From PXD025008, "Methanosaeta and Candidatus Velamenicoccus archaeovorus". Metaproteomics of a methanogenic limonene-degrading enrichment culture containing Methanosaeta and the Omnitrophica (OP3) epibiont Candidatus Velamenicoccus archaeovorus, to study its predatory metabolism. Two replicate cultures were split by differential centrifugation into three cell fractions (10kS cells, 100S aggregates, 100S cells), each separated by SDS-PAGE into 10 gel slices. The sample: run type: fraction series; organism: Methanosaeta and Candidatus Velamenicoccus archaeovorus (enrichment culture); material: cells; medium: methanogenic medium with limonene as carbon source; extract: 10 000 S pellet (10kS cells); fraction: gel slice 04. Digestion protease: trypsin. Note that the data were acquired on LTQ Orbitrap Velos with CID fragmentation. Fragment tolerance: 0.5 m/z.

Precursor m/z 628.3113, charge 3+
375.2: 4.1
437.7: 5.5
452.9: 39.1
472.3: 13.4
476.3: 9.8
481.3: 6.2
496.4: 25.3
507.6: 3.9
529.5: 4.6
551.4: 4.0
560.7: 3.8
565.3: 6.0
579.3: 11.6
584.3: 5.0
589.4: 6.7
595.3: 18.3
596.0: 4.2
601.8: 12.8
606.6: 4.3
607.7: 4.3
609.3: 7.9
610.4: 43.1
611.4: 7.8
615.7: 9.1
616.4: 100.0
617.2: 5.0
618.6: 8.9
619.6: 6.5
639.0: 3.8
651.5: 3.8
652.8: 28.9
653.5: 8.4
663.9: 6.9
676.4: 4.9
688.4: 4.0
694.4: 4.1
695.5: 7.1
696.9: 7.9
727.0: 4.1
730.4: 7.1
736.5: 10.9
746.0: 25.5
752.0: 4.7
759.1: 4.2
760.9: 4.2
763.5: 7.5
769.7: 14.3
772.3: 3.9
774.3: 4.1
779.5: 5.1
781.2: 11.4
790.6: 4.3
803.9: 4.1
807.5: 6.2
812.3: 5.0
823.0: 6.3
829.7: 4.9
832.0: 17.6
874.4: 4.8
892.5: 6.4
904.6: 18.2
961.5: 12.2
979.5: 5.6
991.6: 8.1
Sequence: GYTAWDPTSPAFIIESK
Reliability: very strong
Modifications: none; Chemical formula: C88H127N19O27; Mass error: -1.5 ppm; Neutral mass: 1881.912 Da
Peaks accounted for: 476.3: y4, 589.4: y5 +I, 736.5: y6 +F, 807.5: y7 +A, 904.6: y8 +P, 452.9: y8(2+), 991.6: y9 +S, 496.4: y9(2+), 595.3: y11(2+) +PT, 652.8: y12(2+) +D, 746.0: y13(2+) +W, 832.0: y15(2+) +TA, 579.3: b5, 694.4: b6 +D, 892.5: b8 +PT, 979.5: b9 +S, 375.2: b4-H2O, 676.4: b6-H2O